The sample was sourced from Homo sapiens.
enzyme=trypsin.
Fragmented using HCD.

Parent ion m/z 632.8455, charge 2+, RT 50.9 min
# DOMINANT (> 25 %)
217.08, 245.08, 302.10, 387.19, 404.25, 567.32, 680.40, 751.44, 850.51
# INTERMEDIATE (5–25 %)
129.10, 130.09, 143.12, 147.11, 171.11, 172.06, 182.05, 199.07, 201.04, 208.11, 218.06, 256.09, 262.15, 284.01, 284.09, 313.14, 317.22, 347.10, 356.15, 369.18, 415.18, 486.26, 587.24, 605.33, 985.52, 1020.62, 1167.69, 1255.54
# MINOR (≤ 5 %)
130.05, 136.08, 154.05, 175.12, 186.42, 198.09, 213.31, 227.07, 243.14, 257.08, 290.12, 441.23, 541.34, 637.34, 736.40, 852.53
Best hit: N(deam)EGIVALYSGLK
ID confidence: 0.99
Molecular formula: C57H93N13O19 | Explained intensity: 74% | Source protein: Mitochondrial ornithine transporter 2 (SLC25A2, Q9BXI2) | Neutral mass: 1263.676 Da | Order taken from the database: N1-E2, G10-L11
Ion assignments: {"129.10": "y1-H2O", "130.09": "y1-NH3", "136.08": "immonium Y", "143.12": "internal-GI-CO", "147.11": "y1", "171.11": "internal-GI", "217.08": "a2", "227.07": "b2-H2O", "245.08": "b2", "284.09": "b3-H2O", "302.10": "b3", "317.22": "y3", "387.19": "a4", "404.25": "y4", "415.18": "b4", "567.32": "y5", "680.40": "y6", "751.44": "y7", "850.51": "y8", "1020.62": "y10"}